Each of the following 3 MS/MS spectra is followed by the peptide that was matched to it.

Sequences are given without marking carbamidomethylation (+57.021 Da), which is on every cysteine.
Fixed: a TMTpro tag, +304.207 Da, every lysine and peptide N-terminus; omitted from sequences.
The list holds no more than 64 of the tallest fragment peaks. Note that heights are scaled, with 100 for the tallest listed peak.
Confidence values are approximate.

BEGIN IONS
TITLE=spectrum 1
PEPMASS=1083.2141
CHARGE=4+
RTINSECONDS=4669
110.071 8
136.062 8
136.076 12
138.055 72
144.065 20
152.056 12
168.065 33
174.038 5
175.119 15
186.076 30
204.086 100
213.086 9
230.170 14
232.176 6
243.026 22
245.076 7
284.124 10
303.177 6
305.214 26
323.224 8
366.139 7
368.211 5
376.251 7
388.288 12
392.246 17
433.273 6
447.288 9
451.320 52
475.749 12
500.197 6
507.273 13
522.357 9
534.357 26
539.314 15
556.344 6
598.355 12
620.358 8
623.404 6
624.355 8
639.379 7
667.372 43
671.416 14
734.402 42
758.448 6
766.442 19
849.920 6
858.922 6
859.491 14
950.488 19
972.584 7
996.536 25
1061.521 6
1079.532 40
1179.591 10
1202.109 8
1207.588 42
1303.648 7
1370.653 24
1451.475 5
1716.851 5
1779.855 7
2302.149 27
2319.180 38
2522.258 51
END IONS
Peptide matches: {"SDLNPANGSYPFQALHQR with an N-glycan of about 2011 Da, composition not settled": "90%"}
Assignments:
110.07	imm. H
136.08	imm. Y
138.06	HexNAc fragment oxonium
144.07	HexNAc fragment oxonium
168.07	HexNAc-2H2O oxonium
175.12	y1+
186.08	HexNAc-H2O oxonium
204.09	HexNAc oxonium
303.18	y2+
305.21	tag ion
366.14	HexHexNAc oxonium
392.25	b1+
507.27	b2+
620.36	b3+
624.36	y5+
734.40	b4+
996.54	y8+
1303.65	y11+
2319.18	Y0+
2522.26	Y1+

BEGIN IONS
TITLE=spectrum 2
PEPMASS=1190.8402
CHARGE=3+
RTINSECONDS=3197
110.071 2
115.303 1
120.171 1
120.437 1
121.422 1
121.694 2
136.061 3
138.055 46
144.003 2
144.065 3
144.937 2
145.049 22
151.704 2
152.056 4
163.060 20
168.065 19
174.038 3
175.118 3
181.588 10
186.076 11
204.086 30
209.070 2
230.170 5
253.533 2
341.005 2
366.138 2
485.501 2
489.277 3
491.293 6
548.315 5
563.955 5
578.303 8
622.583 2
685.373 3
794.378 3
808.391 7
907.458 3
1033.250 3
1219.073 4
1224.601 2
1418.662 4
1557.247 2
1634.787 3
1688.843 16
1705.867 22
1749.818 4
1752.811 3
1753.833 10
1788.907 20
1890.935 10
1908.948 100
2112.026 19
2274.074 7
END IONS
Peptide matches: {"WGHN[+1864.6342]VTEFQQR": "90%"}
Assignments:
110.07	imm. H
138.06	HexNAc fragment oxonium
144.07	HexNAc fragment oxonium
168.07	HexNAc-2H2O oxonium
175.12	y1+
186.08	HexNAc-H2O oxonium
204.09	HexNAc oxonium
366.14	HexHexNAc oxonium
491.29	b1+
548.32	b2+
578.30	y4+
685.37	b3+
808.39	y6+
907.46	y7+
1705.87	Y0+
1908.95	Y1+
2112.03	Y2+
2274.07	Y3+

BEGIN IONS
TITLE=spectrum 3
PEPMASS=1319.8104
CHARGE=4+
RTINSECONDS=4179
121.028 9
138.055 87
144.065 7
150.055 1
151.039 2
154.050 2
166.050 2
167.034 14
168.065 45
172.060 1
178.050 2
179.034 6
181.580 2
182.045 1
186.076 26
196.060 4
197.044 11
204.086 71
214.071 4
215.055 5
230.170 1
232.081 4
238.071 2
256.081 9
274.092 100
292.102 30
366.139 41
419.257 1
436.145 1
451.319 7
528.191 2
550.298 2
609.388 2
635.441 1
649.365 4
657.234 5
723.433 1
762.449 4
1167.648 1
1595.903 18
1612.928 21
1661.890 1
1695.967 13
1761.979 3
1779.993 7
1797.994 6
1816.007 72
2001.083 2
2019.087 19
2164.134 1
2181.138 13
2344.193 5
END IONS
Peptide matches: {"NMVLQNGTK carrying about 3663 Da of N-glycan of unsettled composition": "90%"}
Assignments:
138.06	HexNAc fragment oxonium
144.07	HexNAc fragment oxonium
168.07	HexNAc-2H2O oxonium
186.08	HexNAc-H2O oxonium
204.09	HexNAc oxonium
274.09	NeuAc-H2O oxonium
292.10	NeuAc oxonium
366.14	HexHexNAc oxonium
419.26	b1+
451.32	y1+
528.19	Hex2HexNAc oxonium
550.30	b2+
609.39	y3+
649.37	b3+
657.23	HexHexNAcNeuAc oxonium
723.43	y4+
762.45	b4+
1612.93	Y0+
1816.01	Y1+
2019.09	Y2+
2181.14	Y3+

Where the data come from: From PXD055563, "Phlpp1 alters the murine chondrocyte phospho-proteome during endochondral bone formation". The sample analysed here came from Mus musculus. The proteins had been digested by trypsin. What were the spectra measured on? Orbitrap Fusion Lumos.